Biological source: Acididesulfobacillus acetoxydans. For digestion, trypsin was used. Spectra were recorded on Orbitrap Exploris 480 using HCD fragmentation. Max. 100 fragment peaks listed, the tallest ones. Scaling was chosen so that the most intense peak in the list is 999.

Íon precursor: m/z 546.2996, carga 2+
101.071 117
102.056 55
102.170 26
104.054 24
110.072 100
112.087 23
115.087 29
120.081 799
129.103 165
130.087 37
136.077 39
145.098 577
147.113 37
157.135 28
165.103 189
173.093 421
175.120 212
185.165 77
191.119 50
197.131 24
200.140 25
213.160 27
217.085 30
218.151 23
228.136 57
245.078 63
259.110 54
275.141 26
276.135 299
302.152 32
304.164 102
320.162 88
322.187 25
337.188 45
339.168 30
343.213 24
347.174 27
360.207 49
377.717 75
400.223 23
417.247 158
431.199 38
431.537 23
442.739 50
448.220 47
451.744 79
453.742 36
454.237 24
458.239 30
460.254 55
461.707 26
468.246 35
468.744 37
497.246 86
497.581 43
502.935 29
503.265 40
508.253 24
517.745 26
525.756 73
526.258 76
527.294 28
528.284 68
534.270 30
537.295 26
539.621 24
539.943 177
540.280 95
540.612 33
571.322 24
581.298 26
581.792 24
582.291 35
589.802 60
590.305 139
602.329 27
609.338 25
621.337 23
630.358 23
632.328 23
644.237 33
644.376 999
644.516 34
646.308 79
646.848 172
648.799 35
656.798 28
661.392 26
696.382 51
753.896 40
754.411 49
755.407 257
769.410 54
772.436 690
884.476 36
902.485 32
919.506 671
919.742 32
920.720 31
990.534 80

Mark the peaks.
imm Q 101.071, imm E 102.056, imm R-NH3 112.087, imm F 120.081, a2 145.098, b2 173.093, y1 175.120, internal-QV-CO 200.140, internal-QV 228.136, internal-FQ 276.135, b3-H2O 302.152, y2 304.164, b3 320.162, internal-AFQ 347.174, y6-H2O++ 377.717, y3-NH3 400.223, y3 417.247, b4-NH3 431.199, b4 448.220, y7-NH3++ 451.744, y7++ 460.254, internal-FQVQ 503.265, y4-H2O 527.294, y4-NH3 528.284, p-H2O++ 537.295, y5 644.376, y6-NH3 755.407, y6 772.436, y7-NH3 902.485, y7 919.506, y8 990.534

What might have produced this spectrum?
TAFQVQLER, 99%

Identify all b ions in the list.
b2, b3 and b4.

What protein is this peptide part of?
Ketoisovalerate oxidoreductase subunit VorA (DEACI_2535, A0A8S0XY86), residues 193 to 201.

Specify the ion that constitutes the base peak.
Identity of m/z 644.376: y5 - the last 5 residues (VQLER), charge 1+.